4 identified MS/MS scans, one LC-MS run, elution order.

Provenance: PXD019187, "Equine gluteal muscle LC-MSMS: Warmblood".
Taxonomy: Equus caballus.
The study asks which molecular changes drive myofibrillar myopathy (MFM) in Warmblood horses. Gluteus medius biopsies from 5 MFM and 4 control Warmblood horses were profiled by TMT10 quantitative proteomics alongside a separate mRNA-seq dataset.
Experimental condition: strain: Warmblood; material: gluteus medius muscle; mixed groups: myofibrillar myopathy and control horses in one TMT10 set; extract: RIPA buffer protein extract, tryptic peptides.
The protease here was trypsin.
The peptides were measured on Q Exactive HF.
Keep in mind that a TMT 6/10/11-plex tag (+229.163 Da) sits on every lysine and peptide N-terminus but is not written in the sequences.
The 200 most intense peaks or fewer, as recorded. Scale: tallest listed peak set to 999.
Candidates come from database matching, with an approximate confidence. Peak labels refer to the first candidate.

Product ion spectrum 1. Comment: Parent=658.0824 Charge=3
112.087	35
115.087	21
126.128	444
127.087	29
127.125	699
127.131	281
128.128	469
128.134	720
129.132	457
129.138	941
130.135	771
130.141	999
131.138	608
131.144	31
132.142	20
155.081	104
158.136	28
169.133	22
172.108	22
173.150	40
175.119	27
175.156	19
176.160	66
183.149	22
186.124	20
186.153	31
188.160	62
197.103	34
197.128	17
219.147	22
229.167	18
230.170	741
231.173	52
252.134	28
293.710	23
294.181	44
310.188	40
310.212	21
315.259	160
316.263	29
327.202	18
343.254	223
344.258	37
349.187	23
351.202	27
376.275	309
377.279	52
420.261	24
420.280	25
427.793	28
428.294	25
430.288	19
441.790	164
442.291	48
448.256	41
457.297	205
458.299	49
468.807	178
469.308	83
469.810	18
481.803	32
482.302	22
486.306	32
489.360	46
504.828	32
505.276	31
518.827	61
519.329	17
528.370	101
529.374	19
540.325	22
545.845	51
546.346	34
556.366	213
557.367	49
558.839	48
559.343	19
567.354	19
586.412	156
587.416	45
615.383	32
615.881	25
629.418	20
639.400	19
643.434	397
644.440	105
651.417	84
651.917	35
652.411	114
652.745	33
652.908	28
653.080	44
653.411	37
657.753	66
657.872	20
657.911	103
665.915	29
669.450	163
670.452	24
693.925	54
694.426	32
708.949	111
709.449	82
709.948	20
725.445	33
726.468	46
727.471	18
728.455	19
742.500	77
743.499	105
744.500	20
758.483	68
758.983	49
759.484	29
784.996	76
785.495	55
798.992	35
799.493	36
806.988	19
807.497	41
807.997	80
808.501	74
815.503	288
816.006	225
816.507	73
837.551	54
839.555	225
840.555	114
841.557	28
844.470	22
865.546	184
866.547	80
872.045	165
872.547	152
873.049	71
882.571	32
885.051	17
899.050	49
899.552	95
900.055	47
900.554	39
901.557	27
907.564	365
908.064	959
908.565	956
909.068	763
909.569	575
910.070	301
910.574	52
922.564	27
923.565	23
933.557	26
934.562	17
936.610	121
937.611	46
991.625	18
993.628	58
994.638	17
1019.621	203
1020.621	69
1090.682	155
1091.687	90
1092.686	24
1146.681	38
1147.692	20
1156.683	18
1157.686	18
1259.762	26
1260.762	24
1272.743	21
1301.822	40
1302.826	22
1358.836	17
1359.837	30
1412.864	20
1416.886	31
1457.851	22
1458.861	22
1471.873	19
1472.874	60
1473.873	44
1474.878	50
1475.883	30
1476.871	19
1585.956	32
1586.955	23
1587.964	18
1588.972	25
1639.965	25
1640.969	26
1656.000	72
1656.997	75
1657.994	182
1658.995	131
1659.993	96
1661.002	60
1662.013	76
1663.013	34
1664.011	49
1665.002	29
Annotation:
- 376.275: y1
- 489.360: y2
- 586.412: y3
- 293.710: y3++
- 643.434: y4
- 742.500: y5
- 839.555: y6
- 420.280: y6++
- 936.610: y7
- 468.807: y7++
- 993.628: y8
- 1090.682: y9
- 545.845: y9++
- 652.411: y11++
- 1416.886: y12
- 708.949: y12++
- 758.483: y13++
- 815.503: y14++
- 343.254: b1
- 457.297: b2
- 556.366: b3
- 669.450: b4
- 726.468: b5
- 882.571: b6
- 441.790: b6++
- 518.827: b8++
- 567.354: b9++
- 693.925: b12++
- 798.992: b14++
- 615.383: y10-NH3++
- 806.988: y14-NH3++
- 865.546: b6-NH3
- 481.803: b7-NH3++
- 1019.621: b8-NH3
- 558.839: b9-NH3++
- 315.259: a1
- 528.370: a3
- 127.087: internal PG-CO
- 155.081: internal PG
- 169.133: internal PV-CO
- 197.128: internal PV
- 252.134: internal PGP
- 294.181: internal PPV
- 327.202: internal NVL
- 349.187: internal PGPP
- 351.202: internal GPPV
- 448.256: internal PGPPV
- 505.276: internal PGPPVG
- 112.087: immonium R-NH3
- 230.170: cleaved tag
- 126.128: reporter
- 127.125: reporter
- 127.131: reporter
- 128.128: reporter
- 128.134: reporter
- 129.132: reporter
- 129.138: reporter
- 130.135: reporter
- 130.141: reporter
- 131.138: reporter
- 131.144: reporter
- 132.142: reporter isotope
- 231.173: cleaved tag isotope
- 316.263: a1 isotope
- 344.258: b1 isotope
- 377.279: y1 isotope
- 442.291: b6++ isotope
- 458.299: b2 isotope
- 469.308: y7++ isotope
- 469.810: y7++ 2nd isotope
- 482.302: b7-NH3++ isotope
- 519.329: b8++ isotope
- 529.374: a3 isotope
- 546.346: y9++ isotope
- 557.367: b3 isotope
- 559.343: b9-NH3++ isotope
- 587.416: y3 isotope
- 615.881: y10-NH3++ isotope
- 644.440: y4 isotope
- 652.908: y11++ isotope
- 653.411: y11++ 2nd isotope
- 670.452: b4 isotope
- 694.426: b12++ isotope
- 709.449: y12++ isotope
- 709.948: y12++ 2nd isotope
- 727.471: b5 isotope
- 758.983: y13++ isotope
- 759.484: y13++ 2nd isotope
- 799.493: b14++ isotope
- 816.006: y14++ isotope
- 816.507: y14++ 2nd isotope
- 840.555: y6 isotope
- 841.557: y6 2nd isotope
- 866.547: b6-NH3 isotope
- 937.611: y7 isotope
- 994.638: y8 isotope
- 1020.621: b8-NH3 isotope
- 1091.687: y9 isotope
- 1092.686: y9 2nd isotope
ID: LNVLGRPGPPVGPIK - confident, 99%

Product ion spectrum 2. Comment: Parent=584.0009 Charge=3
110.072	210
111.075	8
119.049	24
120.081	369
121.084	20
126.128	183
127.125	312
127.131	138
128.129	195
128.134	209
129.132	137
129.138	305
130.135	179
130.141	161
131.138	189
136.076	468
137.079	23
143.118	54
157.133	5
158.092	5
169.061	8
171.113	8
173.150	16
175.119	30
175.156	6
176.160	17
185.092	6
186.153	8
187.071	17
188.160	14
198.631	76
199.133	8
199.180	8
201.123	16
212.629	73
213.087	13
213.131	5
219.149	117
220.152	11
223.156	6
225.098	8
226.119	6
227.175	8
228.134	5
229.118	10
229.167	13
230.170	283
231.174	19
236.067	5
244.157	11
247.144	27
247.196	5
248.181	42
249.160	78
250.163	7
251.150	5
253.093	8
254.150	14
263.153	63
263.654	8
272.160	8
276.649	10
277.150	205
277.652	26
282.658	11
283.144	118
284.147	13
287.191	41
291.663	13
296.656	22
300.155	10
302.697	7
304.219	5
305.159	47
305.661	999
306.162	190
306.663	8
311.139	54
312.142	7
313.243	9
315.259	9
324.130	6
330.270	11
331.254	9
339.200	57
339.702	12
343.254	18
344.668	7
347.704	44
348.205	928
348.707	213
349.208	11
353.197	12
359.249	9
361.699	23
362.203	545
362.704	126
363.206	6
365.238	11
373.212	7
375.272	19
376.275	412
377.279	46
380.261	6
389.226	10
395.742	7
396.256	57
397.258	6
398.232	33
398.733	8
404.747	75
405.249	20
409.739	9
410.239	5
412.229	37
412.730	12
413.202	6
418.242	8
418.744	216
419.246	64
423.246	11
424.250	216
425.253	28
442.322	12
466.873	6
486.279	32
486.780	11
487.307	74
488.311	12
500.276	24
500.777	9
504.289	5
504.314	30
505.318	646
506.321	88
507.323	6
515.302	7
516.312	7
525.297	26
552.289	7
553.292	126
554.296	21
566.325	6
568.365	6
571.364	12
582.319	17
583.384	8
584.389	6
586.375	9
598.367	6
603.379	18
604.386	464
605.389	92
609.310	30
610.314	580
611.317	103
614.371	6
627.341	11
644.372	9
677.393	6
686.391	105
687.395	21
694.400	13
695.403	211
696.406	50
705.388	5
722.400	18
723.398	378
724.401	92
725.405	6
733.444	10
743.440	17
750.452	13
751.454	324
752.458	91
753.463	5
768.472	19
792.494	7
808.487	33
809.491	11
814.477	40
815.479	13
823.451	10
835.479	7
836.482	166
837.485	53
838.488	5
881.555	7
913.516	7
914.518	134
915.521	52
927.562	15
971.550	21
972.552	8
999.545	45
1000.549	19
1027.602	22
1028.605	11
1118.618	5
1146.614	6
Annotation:
- 376.275: y1
- 505.318: y2
- 604.386: y3
- 302.697: y3++
- 751.454: y4
- 914.518: y5
- 1027.602: y6
- 287.191: b1
- 424.250: b2
- 212.629: b2++
- 553.292: b3
- 277.150: b3++
- 610.314: b4
- 305.661: b4++
- 723.398: b5
- 362.203: b5++
- 836.482: b6
- 418.744: b6++
- 999.545: b7
- 500.276: b7++
- 1146.614: b8
- 359.249: y1-NH3
- 487.307: y2-H2O
- 244.157: y2-H2O++
- 586.375: y3-H2O
- 733.444: y4-H2O
- 296.656: b4-H2O++
- 705.388: b5-H2O
- 353.197: b5-H2O++
- 409.739: b6-H2O++
- 396.256: a2
- 525.297: a3
- 582.319: a4
- 695.403: a5
- 808.487: a6
- 971.550: a7
- 1118.618: a8
- 143.118: internal GI-CO
- 169.061: internal EG-H2O
- 171.113: internal GI
- 187.071: internal EG
- 199.180: internal IL-CO
- 201.123: internal VE-CO
- 219.149: internal FV-CO
- 227.175: internal IL
- 229.118: internal VE
- 247.144: internal FV
- 283.144: internal YF-CO
- 300.155: internal EGI
- 311.139: internal YF
- 324.130: internal HEG
- 110.072: immonium H
- 120.081: immonium F
- 136.076: immonium Y
- 230.170: cleaved tag
- 126.128: reporter
- 127.125: reporter
- 127.131: reporter
- 128.129: reporter
- 128.134: reporter
- 129.132: reporter
- 129.138: reporter
- 130.135: reporter
- 130.141: reporter
- 131.138: reporter
- 111.075: immonium H isotope
- 121.084: immonium F isotope
- 137.079: immonium Y isotope
- 213.131: b2++ isotope
- 220.152: internal FV-CO isotope
- 231.174: cleaved tag isotope
- 277.652: b3++ isotope
- 284.147: internal YF-CO isotope
- 306.162: b4++ isotope
- 306.663: b4++ 2nd isotope
- 312.142: internal YF isotope
- 362.704: b5++ isotope
- 363.206: b5++ 2nd isotope
- 377.279: y1 isotope
- 397.258: a2 isotope
- 410.239: b6-H2O++ isotope
- 419.246: b6++ isotope
- 425.253: b2 isotope
- 488.311: y2-H2O isotope
- 500.777: b7++ isotope
- 506.321: y2 isotope
- 507.323: y2 2nd isotope
- 554.296: b3 isotope
- 605.389: y3 isotope
- 611.317: b4 isotope
- 696.406: a5 isotope
- 724.401: b5 isotope
- 725.405: b5 2nd isotope
- 752.458: y4 isotope
- 753.463: y4 2nd isotope
- 809.491: a6 isotope
- 837.485: b6 isotope
- 838.488: b6 2nd isotope
- 915.521: y5 isotope
- 972.552: a7 isotope
- 1000.549: b7 isotope
- 1028.605: y6 isotope
ID: GHEGILYFVEK - confident, 99%

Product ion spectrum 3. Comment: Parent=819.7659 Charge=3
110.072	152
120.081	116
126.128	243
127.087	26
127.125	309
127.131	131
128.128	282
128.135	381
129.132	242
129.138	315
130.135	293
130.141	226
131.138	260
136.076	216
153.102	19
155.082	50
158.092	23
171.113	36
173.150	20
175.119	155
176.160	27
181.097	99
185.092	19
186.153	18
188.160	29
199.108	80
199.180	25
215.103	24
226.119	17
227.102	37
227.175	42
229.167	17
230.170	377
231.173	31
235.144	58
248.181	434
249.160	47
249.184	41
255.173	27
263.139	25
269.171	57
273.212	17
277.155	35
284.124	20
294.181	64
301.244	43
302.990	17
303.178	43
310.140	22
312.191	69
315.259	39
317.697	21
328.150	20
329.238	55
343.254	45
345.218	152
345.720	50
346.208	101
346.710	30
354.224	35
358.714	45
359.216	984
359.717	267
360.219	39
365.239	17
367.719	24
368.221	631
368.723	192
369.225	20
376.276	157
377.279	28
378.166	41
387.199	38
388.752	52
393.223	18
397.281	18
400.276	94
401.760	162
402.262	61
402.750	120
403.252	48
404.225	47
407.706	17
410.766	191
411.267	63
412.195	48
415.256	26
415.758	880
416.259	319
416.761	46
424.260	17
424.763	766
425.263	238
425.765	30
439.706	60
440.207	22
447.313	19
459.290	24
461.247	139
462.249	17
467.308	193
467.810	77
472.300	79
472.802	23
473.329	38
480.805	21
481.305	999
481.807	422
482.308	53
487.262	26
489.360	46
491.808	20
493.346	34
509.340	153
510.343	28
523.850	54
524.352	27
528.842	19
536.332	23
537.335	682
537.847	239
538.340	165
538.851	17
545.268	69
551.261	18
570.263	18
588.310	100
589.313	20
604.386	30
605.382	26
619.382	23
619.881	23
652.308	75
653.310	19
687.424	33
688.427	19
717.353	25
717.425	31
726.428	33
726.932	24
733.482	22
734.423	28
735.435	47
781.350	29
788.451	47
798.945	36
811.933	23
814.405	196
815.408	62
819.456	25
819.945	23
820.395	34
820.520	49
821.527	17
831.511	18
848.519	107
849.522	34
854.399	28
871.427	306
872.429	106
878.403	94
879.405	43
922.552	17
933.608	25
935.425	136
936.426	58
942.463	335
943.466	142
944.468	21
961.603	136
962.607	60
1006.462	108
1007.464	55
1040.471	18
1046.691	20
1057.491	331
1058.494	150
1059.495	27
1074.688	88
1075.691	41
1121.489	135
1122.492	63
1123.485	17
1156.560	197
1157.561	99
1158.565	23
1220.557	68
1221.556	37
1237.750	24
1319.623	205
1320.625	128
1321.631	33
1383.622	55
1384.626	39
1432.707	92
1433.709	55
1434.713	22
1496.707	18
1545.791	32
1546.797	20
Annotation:
- 175.119: y1
- 303.178: y2
- 404.225: y3
- 551.261: y4
- 652.308: y5
- 781.350: y6
- 878.403: y7
- 439.706: y7++
- 935.425: y8
- 1006.462: y9
- 1121.489: y10
- 1220.557: y11
- 1383.622: y12
- 1496.707: y13
- 343.254: b1
- 400.276: b2
- 537.335: b3
- 269.171: b3++
- 317.697: b4++
- 735.435: b5
- 368.221: b5++
- 848.519: b6
- 424.763: b6++
- 961.603: b7
- 481.305: b7++
- 1074.688: b8
- 537.847: b8++
- 1237.750: b9
- 619.382: b9++
- 726.428: b11++
- 158.092: y1-NH3
- 387.199: y3-NH3
- 487.262: y4-CH4SO
- 588.310: y5-CH4SO
- 717.353: y6-CH4SO
- 814.405: y7-CH4SO
- 407.706: y7-CH4SO++
- 871.427: y8-CH4SO
- 942.463: y9-CH4SO
- 1057.491: y10-CH4SO
- 1156.560: y11-CH4SO
- 1319.623: y12-CH4SO
- 1432.707: y13-CH4SO
- 1545.791: y14-CH4SO
- 717.425: b5-H2O
- 359.216: b5-H2O++
- 415.758: b6-H2O++
- 472.300: b7-H2O++
- 528.842: b8-H2O++
- 315.259: a1
- 509.340: a3
- 820.520: a6
- 933.608: a7
- 1046.691: a8
- 127.087: internal GP-CO
- 155.082: internal GP
- 171.113: internal PT-CO
- 181.097: internal PT-H2O
- 199.108: internal PT
- 199.180: internal LL-CO
- 215.103: internal VD
- 226.119: internal AGP
- 227.102: internal PE
- 227.175: internal LL
- 235.144: internal YV-CO
- 249.160: internal LY-CO
- 263.139: internal YV
- 277.155: internal LY
- 284.124: internal GPE
- 294.181: internal PTL-H2O
- 310.140: internal PET-H2O
- 312.191: internal PTL
- 328.150: internal PET
- 378.166: internal YVD
- 110.072: immonium H
- 136.076: immonium Y
- 230.170: cleaved tag
- 126.128: reporter
- 127.125: reporter
- 127.131: reporter
- 128.128: reporter
- 128.135: reporter
- 129.132: reporter
- 129.138: reporter
- 130.135: reporter
- 130.141: reporter
- 131.138: reporter
- 231.173: cleaved tag isotope
- 359.717: b5-H2O++ isotope
- 360.219: b5-H2O++ 2nd isotope
- 368.723: b5++ isotope
- 369.225: b5++ 2nd isotope
- 416.259: b6-H2O++ isotope
- 416.761: b6-H2O++ 2nd isotope
- 425.263: b6++ isotope
- 425.765: b6++ 2nd isotope
- 440.207: y7++ isotope
- 472.802: b7-H2O++ isotope
- 481.807: b7++ isotope
- 482.308: b7++ 2nd isotope
- 510.343: a3 isotope
- 538.340: b3 isotope
- 589.313: y5-CH4SO isotope
- 619.881: b9++ isotope
- 653.310: y5 isotope
- 726.932: b11++ isotope
- 815.408: y7-CH4SO isotope
- 821.527: a6 isotope
- 849.522: b6 isotope
- 872.429: y8-CH4SO isotope
- 879.405: y7 isotope
- 936.426: y8 isotope
- 943.466: y9-CH4SO isotope
- 944.468: y9-CH4SO 2nd isotope
- 962.607: b7 isotope
- 1007.464: y9 isotope
- 1058.494: y10-CH4SO isotope
- 1059.495: y10-CH4SO 2nd isotope
- 1075.691: b8 isotope
- 1122.492: y10 isotope
- 1157.561: y11-CH4SO isotope
- 1158.565: y11-CH4SO 2nd isotope
- 1221.556: y11 isotope
- 1320.625: y12-CH4SO isotope
- 1321.631: y12-CH4SO 2nd isotope
- 1384.626: y12 isotope
- 1433.709: y13-CH4SO isotope
- 1434.713: y13-CH4SO 2nd isotope
- 1546.797: y14-CH4SO isotope
ID: IGHPTLLLYVDAGPETM(ox)TQR - confident, 99%

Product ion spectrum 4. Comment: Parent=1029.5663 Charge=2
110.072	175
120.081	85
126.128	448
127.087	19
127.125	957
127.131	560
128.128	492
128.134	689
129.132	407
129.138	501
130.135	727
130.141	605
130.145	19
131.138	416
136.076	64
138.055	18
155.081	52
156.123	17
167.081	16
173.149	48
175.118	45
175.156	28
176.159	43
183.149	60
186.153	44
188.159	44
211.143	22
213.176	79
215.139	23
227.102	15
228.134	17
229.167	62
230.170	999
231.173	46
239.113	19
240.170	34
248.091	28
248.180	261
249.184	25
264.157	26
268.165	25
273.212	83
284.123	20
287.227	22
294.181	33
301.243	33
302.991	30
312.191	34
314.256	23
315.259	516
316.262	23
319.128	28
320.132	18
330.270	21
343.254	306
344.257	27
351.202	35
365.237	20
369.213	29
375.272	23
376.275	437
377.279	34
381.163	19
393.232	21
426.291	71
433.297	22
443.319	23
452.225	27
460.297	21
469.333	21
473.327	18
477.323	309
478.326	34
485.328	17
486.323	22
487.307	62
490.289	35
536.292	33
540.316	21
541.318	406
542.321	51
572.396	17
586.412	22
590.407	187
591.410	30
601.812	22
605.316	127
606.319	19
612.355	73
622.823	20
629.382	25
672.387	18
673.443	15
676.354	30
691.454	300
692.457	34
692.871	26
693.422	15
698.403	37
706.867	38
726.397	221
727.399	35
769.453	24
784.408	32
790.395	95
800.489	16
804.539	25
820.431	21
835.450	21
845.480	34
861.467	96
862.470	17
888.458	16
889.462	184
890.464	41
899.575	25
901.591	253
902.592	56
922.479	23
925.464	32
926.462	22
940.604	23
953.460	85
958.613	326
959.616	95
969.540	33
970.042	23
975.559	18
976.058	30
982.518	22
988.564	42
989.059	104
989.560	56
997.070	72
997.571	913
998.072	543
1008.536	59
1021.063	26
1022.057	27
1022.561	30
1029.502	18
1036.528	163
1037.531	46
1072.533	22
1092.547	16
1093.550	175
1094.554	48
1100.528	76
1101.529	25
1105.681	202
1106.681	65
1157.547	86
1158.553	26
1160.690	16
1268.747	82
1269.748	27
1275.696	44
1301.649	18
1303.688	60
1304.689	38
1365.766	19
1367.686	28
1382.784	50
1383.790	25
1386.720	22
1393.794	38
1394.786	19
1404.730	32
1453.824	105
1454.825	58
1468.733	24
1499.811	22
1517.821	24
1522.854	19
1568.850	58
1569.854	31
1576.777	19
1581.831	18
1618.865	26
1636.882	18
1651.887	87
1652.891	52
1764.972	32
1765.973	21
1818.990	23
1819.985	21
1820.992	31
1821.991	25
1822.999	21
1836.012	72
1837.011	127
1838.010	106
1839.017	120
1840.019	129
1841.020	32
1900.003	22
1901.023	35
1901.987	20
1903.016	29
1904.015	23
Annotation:
- 376.275: y1
- 477.323: y2
- 590.407: y3
- 691.454: y4
- 804.539: y5
- 901.591: y6
- 958.613: y7
- 1105.681: y8
- 1268.747: y9
- 1382.784: y10
- 1453.824: y11
- 1568.850: y12
- 343.254: b1
- 490.289: b2
- 605.316: b3
- 676.354: b4
- 790.395: b5
- 953.460: b6
- 1100.528: b7
- 1157.547: b8
- 1367.686: b10
- 1468.733: b11
- 460.297: y2-NH3
- 572.396: y3-H2O
- 673.443: y4-H2O
- 940.604: y7-H2O
- 1365.766: y10-NH3
- 1651.887: y13-CH4SO
- 426.291: b2-CH4SO
- 541.318: b3-CH4SO
- 612.355: b4-CH4SO
- 726.397: b5-CH4SO
- 889.462: b6-CH4SO
- 1036.528: b7-CH4SO
- 1093.550: b8-CH4SO
- 1303.688: b10-CH4SO
- 1404.730: b11-CH4SO
- 1517.821: b12-CH4SO
- 1618.865: b13-CH4SO
- 315.259: a1
- 925.464: a6
- 1072.533: a7
- 997.571: precursor-CH4SO++
- 1021.063: precursor-NH3++
- 268.165: internal GPI
- 294.181: internal PIT-H2O
- 312.191: internal PIT
- 369.213: internal GPIT
- 120.081: immonium F
- 136.076: immonium Y
- 230.170: cleaved tag
- 126.128: reporter
- 127.125: reporter
- 127.131: reporter
- 128.128: reporter
- 128.134: reporter
- 129.132: reporter
- 129.138: reporter
- 130.135: reporter
- 130.141: reporter
- 130.145: reporter
- 131.138: reporter
- 231.173: cleaved tag isotope
- 316.262: a1 isotope
- 344.257: b1 isotope
- 377.279: y1 isotope
- 478.326: y2 isotope
- 542.321: b3-CH4SO isotope
- 591.410: y3 isotope
- 606.319: b3 isotope
- 692.457: y4 isotope
- 727.399: b5-CH4SO isotope
- 890.464: b6-CH4SO isotope
- 902.592: y6 isotope
- 926.462: a6 isotope
- 959.616: y7 isotope
- 998.072: precursor-CH4SO++ isotope
- 1037.531: b7-CH4SO isotope
- 1094.554: b8-CH4SO isotope
- 1101.529: b7 isotope
- 1106.681: y8 isotope
- 1158.553: b8 isotope
- 1269.748: y9 isotope
- 1304.689: b10-CH4SO isotope
- 1383.790: y10 isotope
- 1454.825: y11 isotope
- 1569.854: y12 isotope
- 1652.891: y13-CH4SO isotope
ID: IM(ox)DANYFGPITLTK - confident, 99%